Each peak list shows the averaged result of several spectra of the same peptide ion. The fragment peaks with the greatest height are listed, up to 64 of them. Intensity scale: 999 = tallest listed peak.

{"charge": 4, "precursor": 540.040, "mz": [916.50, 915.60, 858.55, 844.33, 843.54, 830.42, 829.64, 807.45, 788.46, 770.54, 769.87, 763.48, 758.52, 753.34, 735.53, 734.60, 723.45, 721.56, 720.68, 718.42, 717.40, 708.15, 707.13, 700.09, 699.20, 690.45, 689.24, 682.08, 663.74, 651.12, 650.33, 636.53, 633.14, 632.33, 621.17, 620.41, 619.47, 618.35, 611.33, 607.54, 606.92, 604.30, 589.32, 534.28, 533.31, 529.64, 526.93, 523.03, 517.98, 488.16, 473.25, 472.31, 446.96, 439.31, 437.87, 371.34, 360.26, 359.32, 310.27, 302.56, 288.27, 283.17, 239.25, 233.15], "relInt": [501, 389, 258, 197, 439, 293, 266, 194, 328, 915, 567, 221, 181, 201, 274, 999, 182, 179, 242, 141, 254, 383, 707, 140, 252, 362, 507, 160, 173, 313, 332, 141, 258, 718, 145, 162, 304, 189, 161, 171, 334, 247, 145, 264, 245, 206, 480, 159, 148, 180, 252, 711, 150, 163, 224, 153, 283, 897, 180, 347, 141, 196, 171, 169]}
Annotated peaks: 288.27 (y2), 359.32 (y3), 472.31 (y4), 619.47 (y5), 310.27 (y5 2+), 690.45 (y6), 858.55 (y8), 915.60 (y9), 526.93 (y10 2+), 606.92 (y11 2+), 663.74 (y12 2+), 707.13 (y13 2+), 763.48 (y14 2+), 533.31 (b4), 632.33 (b5), 650.33 (b11 2+), 699.20 (b12 2+), 734.60 (b13 2+), 769.87 (b14 2+), 843.54 (b15 2+), 604.30 (a5), 717.40 (a6), 360.26 (y3 isotope), 620.41 (y5 isotope), 633.14 (b5 isotope)
Candidate: NDRFVISLC(cam)HGPAAFLALR
Reliability: secure, 99%
Modifications: carbamidomethylation on C9
Calculated mass: 2156.1313 Da
Intensity explained: 52%
Bonds covered: 14 of 18
Organism: Escherichia coli
Residues whose order the peaks leave open: N1-F4, L18-R19

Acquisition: Source species: Escherichia coli. These are HCD spectra. Fragments were measured at unit resolution, so match them within 0.5 m/z.